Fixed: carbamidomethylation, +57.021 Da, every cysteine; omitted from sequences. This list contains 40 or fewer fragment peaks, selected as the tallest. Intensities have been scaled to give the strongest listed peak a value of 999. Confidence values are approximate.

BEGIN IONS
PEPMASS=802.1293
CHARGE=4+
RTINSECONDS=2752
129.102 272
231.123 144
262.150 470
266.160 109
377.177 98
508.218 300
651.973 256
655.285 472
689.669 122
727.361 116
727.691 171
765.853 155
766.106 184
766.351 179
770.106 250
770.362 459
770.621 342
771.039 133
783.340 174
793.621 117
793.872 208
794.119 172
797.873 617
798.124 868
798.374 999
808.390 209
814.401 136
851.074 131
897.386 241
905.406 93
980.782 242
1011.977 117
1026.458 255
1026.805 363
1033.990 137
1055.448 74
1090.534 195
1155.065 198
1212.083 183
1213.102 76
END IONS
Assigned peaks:
| m/z | ion |
|---|---|
| 262.150 | y2 |
| 266.160 | b2 |
| 377.177 | y3 |
| 508.218 | y4 |
| 651.973 | b16+++ |
| 655.285 | y5 |
| 689.669 | b17+++ |
| 727.361 | b18+++ |
| 727.691 | b18+++ isotope |
| 770.106 | y25++++ |
| 770.362 | y25++++ isotope |
| 783.340 | y6 |
| 797.873 | parent-NH3++++ |
| 798.124 | parent-NH3++++ isotope |
| 798.374 | parent-NH3++++ 2nd isotope |
| 808.390 | b20+++ |
| 851.074 | b21+++ |
| 897.386 | y7 |
| 980.782 | y24+++ |
| 1011.977 | y16++ |
| 1026.458 | y25+++ |
| 1033.990 | b17++ |
| 1055.448 | b9 |
| 1090.534 | b18++ |
| 1155.065 | b19++ |
| 1212.083 | b20++ |
Interpretation: KHNLCGESEKEQIREDILENQFMDSR, 99%
Mods: only the fixed ones; Chemical formula: C132H213N41O48S2; Calculated monoisotopic mass: 3204.4928 Da; Share of listed intensity explained: 74%; Bonds covered: 13 of 25; Source protein: Glutathione S-transferase Mu 2 (GSTM2, P28161); Residues: 83-108; Species: Homo sapiens; Neutral mass: 3204.488 Da; Order not shown by the fragments: N3-E9, E11-D16, S25-R26

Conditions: Taxon: Homo sapiens. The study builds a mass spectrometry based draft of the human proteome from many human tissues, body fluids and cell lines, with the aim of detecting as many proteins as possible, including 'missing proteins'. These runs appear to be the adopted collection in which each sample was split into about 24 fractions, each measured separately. Protease used: trypsin. Ion dissociation was performed by HCD.